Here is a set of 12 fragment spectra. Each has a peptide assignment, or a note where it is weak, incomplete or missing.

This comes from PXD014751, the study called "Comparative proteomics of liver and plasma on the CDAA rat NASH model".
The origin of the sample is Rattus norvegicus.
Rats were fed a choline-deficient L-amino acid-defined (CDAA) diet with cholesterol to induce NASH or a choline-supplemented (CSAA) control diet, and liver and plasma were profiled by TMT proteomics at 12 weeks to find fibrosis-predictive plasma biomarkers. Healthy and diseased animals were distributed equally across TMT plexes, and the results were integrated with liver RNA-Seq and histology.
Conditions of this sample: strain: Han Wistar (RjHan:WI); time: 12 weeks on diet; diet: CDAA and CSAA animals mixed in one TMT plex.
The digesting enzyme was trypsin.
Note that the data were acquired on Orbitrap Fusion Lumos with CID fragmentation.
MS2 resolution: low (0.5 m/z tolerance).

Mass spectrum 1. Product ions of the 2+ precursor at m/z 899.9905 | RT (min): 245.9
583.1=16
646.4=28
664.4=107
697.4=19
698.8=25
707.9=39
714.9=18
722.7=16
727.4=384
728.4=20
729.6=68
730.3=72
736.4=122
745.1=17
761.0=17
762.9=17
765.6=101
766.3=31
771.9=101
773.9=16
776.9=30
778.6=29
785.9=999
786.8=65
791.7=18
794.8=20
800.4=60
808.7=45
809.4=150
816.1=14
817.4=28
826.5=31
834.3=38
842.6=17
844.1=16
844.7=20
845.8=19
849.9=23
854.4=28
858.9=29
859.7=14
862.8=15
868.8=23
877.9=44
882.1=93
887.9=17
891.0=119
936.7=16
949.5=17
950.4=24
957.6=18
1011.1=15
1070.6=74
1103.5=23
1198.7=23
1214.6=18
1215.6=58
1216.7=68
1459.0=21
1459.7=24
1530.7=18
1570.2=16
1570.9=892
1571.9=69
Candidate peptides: {"[+229.1629]-IGEWELIQESGVPL": "85%"}
Elemental formula: C80[13C]4H132N17[15N]O25
Precursor mass error: -2.8 ppm
Matched intensity: 28%
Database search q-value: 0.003
Peak labels:
729.6  y7
826.5  b5-H2O
891.0  parent-H2O(2+)
1070.6  b7
1198.7  b8
1570.9  b12
1571.9  b12 isotope

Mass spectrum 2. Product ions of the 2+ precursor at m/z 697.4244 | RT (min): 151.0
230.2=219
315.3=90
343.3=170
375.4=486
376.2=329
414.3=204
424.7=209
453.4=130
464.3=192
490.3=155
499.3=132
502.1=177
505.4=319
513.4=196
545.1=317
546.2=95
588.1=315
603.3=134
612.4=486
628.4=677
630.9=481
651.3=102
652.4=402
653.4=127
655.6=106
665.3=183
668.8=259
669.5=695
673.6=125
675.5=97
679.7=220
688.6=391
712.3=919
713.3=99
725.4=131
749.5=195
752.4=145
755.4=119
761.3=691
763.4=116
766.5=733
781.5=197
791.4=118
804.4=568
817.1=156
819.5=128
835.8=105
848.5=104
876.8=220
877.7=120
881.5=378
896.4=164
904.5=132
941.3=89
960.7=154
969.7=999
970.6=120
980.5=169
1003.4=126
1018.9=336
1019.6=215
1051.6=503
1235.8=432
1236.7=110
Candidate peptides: {"[+229.1629]-IAVDYLNK[+229.1629]": "99%"}
Elemental formula: C59[13C]8H110N12[15N]2O17
Precursor mass error: -2.9 ppm
Matched intensity: 25%
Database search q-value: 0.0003
Peak labels:
315.3  a1
343.3  b1
414.3  b2
490.3  y2
513.4  b3
603.3  y3
628.4  b4
688.6  parent-H2O(2+)
749.5  y4-NH3
766.5  y4
791.4  b5
881.5  y5
904.5  b6
980.5  y6
1051.6  y7

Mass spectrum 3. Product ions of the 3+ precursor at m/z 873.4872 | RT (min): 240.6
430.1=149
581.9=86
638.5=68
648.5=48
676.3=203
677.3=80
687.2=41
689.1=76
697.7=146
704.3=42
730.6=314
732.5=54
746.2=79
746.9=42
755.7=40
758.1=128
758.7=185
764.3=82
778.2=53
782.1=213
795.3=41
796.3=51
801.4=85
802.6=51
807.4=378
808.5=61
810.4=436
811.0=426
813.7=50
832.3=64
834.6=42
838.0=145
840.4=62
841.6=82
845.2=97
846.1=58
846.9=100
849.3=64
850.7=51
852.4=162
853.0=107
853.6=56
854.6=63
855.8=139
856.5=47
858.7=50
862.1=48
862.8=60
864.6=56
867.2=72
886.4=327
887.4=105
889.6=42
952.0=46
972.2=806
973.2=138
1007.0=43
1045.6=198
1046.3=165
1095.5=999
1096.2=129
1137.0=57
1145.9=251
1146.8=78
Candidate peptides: {"[+229.1629]-VK[+229.1629]DVYVITDQIPIFVTM[+15.9949]Y": "99%"}
Elemental formula: C118[13C]8H198N22[15N]2O33S
Precursor mass error: -3.3 ppm
Matched intensity: 44%
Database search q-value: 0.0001
Peak labels:
430.1  y3
581.9  b6(2+)
676.3  y5
677.3  y5 isotope
801.4  b3 or b10-H2O(2+)
810.4  b10(2+)
867.2  b11(2+)
886.4  y7
887.4  y7 isotope
972.2  b13(2+)
1045.6  b14(2+) or b5-H2O
1095.5  b15(2+)
1145.9  b16(2+) or y17(2+)

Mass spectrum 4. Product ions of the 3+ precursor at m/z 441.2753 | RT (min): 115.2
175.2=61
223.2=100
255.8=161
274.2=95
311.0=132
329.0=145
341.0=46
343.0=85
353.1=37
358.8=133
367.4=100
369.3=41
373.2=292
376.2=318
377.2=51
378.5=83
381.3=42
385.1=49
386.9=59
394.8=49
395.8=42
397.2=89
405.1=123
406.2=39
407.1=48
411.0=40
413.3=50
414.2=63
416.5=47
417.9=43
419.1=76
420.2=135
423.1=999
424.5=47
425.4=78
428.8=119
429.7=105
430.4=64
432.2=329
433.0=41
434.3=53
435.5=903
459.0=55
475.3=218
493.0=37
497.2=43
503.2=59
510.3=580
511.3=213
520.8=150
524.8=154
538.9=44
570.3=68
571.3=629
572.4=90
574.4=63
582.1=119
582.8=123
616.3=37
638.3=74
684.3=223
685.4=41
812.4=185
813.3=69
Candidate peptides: {"[+229.1629]-VIELQHVVR": "99%"}
Elemental formula: C57[13C]4H105N16[15N]O15
Precursor mass error: -3.0 ppm
Matched intensity: 53%
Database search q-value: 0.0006
Peak labels:
175.2  y1
255.8  y4(2+)
274.2  y2
329.0  b1
343.0  b4(2+)
373.2  y3
376.2  y6(2+)
414.2  a2
435.5  parent-H2O(3+)
475.3  b6(2+)
497.2  y8(2+)
510.3  y4
511.3  y4 isotope
524.8  b7(2+)
571.3  b3
572.4  b3 isotope
574.4  b8(2+)
638.3  y5
684.3  b4
685.4  b4 isotope
812.4  b5
813.3  b5 isotope

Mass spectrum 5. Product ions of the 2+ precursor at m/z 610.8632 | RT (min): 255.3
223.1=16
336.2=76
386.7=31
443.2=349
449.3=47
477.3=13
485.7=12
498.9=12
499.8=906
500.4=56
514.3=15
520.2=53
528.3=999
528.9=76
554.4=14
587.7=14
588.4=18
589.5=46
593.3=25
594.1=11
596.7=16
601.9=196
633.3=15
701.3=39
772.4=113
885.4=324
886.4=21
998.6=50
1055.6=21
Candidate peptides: {"[+229.1629]-TWALALLGF": "99%"}
Elemental formula: C58[13C]4H94N11[15N]O13
Precursor mass error: -4.0 ppm
Matched intensity: 27%
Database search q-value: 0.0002
Peak labels:
223.1  y2
336.2  y3
449.3  y4
520.2  y5
601.9  parent-H2O(2+)
701.3  b4
772.4  b5
885.4  b6
886.4  b6 isotope
998.6  b7
1055.6  b8

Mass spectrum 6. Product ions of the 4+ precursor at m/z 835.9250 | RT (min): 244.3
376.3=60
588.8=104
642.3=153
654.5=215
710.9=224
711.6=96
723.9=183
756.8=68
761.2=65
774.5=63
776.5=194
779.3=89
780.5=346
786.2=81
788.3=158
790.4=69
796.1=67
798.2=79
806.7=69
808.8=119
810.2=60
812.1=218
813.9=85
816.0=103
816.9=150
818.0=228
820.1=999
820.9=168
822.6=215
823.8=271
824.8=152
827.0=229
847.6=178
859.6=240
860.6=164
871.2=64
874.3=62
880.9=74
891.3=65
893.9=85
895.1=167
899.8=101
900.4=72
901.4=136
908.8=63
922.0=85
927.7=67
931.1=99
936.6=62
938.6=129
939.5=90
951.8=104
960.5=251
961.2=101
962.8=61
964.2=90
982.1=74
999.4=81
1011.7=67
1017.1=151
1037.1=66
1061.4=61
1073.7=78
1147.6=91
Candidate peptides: {"[+229.1629]-SVDVTNTTFLLMAASIYFHDQNPDAALR isolated at M+1": "90%"}
Elemental formula: C146[13C]4H232N37[15N]O46S
Matched intensity: 26%
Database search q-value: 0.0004
Peak labels:
642.3  y6
723.9  y12(2+)
780.5  y13(2+)
823.8  y14(2+)
847.6  b14(2+)
859.6  y15(2+)
895.1  y16(2+)
938.6  b16-H2O(2+)
960.5  y17(2+)
999.4  y9
1017.1  y18(2+)
1073.7  y19(2+)

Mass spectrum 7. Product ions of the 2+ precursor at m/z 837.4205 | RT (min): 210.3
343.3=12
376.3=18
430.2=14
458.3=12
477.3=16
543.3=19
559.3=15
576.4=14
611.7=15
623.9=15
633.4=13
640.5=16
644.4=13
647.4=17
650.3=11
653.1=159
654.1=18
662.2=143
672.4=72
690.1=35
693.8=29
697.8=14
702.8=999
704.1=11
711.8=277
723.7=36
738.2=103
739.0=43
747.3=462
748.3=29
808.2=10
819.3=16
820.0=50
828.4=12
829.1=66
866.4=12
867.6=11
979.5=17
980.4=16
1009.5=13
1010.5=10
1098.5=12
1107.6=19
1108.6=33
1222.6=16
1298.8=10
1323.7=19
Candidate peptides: {"[+229.1629]-YWASELQNTVAY": "75%"}
Peak labels: none made

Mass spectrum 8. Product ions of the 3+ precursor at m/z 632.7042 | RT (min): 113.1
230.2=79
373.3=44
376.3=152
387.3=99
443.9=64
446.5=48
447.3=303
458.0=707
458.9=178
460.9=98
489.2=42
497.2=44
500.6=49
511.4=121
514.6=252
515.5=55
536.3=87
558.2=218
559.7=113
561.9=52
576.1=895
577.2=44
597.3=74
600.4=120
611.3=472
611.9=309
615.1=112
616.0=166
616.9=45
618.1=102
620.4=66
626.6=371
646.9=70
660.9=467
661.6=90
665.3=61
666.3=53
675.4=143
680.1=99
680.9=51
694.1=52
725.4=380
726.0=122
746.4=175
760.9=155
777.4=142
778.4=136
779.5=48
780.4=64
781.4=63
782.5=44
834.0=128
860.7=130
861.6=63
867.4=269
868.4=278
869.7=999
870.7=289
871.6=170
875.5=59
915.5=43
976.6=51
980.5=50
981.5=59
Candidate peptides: {"[+229.1629]-GK[+229.1629]EFTEAVEAK[+229.1629]": "99%"}
Elemental formula: C77[13C]12H145N16[15N]3O25
Precursor mass error: -3.4 ppm
Matched intensity: 34%
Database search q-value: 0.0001
Peak labels:
376.3  y1
387.3  b3(2+)
447.3  y2
460.9  b4(2+)
511.4  b5(2+)
576.1  b6(2+)
611.3  b7(2+)
660.9  b8(2+)
675.4  y4
725.4  b9(2+)
746.4  y5
760.9  b10(2+)
875.5  y6
976.6  y7

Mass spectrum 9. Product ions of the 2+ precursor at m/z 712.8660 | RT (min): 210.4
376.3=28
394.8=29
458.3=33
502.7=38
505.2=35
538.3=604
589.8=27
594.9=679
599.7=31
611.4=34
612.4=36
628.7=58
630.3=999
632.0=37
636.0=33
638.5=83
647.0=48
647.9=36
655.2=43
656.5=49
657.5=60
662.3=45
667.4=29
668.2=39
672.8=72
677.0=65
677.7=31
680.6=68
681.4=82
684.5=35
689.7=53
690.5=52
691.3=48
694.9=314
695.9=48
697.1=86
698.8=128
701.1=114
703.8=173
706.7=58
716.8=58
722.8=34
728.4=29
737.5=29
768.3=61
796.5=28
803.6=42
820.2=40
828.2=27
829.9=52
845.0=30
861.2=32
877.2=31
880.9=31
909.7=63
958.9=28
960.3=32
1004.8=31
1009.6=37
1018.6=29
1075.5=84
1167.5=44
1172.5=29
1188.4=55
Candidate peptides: {"[+229.1629]-DAAGIAM[+15.9949]EAIAF": "85%"}
Elemental formula: C60[13C]4H102N13[15N]O20S
Precursor mass error: -3.2 ppm
Matched intensity: 9%
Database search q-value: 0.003
Peak labels:
657.5  b5
697.1  y6
703.8  parent-H2O(2+)
728.4  b6
768.3  y7
1075.5  b9

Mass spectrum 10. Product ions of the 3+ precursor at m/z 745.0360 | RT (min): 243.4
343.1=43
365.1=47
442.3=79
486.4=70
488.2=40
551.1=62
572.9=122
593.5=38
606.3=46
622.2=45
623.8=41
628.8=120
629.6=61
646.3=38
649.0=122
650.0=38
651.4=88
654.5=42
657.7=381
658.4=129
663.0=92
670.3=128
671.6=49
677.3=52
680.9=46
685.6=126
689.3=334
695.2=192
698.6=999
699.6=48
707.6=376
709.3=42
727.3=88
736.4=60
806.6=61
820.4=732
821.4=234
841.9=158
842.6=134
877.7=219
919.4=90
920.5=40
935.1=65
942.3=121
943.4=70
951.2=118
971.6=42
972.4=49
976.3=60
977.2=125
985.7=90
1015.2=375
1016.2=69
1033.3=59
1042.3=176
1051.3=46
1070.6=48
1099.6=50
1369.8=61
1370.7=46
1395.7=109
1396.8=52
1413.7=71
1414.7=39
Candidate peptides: {"[+229.1629]-ESLNANIVDAINQAADC[+57.0215]W": "85%"}
Elemental formula: C92[13C]4H150N25[15N]O33S
Precursor mass error: +8.0 ppm
Matched intensity: 22%
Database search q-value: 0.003
Peak labels:
365.1  y2
551.1  y4
593.5  b9(2+)
622.2  y5
628.8  b10(2+)
685.6  b11(2+)
727.3  b5-NH3
806.6  b13(2+)
841.9  b14(2+)
877.7  b15(2+)
935.1  b16(2+)
971.6  b7
977.2  y8
1015.2  b17(2+)
1070.6  b8
1369.8  b11
1370.7  b11 isotope

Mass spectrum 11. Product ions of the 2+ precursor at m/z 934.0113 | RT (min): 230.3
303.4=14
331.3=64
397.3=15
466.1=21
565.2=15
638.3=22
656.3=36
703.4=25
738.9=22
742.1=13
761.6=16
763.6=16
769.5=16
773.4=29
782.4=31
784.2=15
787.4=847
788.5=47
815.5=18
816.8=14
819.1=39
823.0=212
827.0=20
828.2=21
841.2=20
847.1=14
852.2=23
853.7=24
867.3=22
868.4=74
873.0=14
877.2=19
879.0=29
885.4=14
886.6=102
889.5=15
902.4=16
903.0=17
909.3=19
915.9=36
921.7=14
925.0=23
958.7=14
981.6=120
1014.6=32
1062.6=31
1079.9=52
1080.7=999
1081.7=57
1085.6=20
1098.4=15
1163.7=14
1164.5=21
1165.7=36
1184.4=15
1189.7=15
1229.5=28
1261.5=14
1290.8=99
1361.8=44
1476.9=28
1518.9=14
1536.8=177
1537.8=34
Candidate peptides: {"[+229.1629]-TPPLGSAQVPLADC[+57.0215]VL": "99%"}
Elemental formula: C80[13C]4H140N19[15N]O25S
Precursor mass error: -2.3 ppm
Matched intensity: 71%
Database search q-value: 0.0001
Peak labels:
331.3  b1
638.3  b4
782.4  b6
787.4  y7
788.5  y7 isotope
853.7  b7
886.6  y8
925.0  parent-H2O(2+)
981.6  b8
1014.6  y9
1062.6  b9-H2O
1080.7  b9
1081.7  b9 isotope
1229.5  y12
1290.8  b11
1361.8  b12
1476.9  b13
1536.8  y15
1537.8  y15 isotope

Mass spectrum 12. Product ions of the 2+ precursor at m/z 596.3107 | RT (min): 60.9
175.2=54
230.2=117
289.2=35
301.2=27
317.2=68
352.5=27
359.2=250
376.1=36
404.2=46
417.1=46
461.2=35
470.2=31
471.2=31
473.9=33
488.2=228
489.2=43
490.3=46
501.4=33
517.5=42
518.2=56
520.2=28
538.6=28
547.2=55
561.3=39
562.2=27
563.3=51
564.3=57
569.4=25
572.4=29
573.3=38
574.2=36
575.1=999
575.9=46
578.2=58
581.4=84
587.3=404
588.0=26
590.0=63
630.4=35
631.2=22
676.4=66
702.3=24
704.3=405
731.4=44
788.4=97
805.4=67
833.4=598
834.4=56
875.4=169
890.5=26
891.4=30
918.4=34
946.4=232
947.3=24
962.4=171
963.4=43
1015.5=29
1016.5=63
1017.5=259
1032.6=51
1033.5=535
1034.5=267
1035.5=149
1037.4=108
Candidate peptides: {"[+229.1629]-SSGGGEELAR": "99%"}
Elemental formula: C45[13C]4H83N14[15N]O19
Precursor mass error: -2.2 ppm
Matched intensity: 62%
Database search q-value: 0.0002
Peak labels:
175.2  y1
289.2  a1
317.2  b1
359.2  y3
376.1  a2
404.2  b2
461.2  b3
470.2  y4-H2O
488.2  y4
489.2  y4 isotope
490.3  a4
518.2  b4
575.1  b5
575.9  b5 isotope
587.3  parent-H2O(2+)
676.4  a6
704.3  b6
731.4  y7
788.4  y8
833.4  b7
834.4  b7 isotope
875.4  y9
946.4  b8
947.3  b8 isotope
1017.5  b9